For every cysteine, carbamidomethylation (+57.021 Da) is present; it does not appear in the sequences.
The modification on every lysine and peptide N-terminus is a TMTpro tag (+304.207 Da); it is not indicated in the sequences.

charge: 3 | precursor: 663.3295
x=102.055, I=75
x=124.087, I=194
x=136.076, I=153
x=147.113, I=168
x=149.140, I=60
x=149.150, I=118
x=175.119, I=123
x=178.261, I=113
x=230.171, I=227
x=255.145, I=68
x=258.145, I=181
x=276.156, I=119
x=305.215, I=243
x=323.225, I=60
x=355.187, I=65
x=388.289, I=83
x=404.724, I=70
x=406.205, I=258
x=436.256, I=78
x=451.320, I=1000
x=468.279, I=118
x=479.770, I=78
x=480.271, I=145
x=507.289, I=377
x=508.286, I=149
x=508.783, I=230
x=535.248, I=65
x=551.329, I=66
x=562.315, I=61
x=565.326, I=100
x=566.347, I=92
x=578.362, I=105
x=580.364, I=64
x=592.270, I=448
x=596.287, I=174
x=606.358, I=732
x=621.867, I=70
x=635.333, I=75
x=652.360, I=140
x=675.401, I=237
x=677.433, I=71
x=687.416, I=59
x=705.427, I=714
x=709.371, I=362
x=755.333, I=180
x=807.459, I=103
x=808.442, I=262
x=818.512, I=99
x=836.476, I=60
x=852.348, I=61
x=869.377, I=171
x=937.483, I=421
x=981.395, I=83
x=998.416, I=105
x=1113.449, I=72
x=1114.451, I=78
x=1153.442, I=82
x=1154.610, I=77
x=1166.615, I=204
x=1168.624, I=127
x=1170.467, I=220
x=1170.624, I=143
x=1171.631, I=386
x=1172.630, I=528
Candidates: {"W(ox)VVIGDENYGEGSSR": "probable"}
Formula: C80[13C]7H131N21[15N]2O30
Monoisotopic mass: 1986.9608 Da
Mass error: +3.0 ppm
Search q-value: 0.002
Protein: Aconitate hydratase, mitochondrial (Aco2, Q99KI0)
Protein's organism: Mus musculus
Neutral mass: 1986.967 Da
Residues the ladder does not order: G12-S14
Assigned peaks: 175.12 y1 | 406.21 y4 | 535.25 y5 | 592.27 y6 | 755.33 y7 | 869.38 y8 | 998.42 y9 | 1113.45 y10 | 1170.47 y11 | 507.29 b1 | 606.36 b2 | 705.43 b3 | 818.51 b4 | 852.35 y8-NH3 | 981.40 y9-NH3 | 1153.44 y11-NH3 | 687.42 b3-H2O | 578.36 a2 | 677.43 a3 | 102.06 immonium E | 136.08 immonium Y | 305.22 intact tag | 1114.45 y10 M+1

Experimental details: Organism of origin: Mus musculus. The sample: material: heart. Digest: trypsin. Instrument: Orbitrap Fusion Lumos; fragmentation: HCD.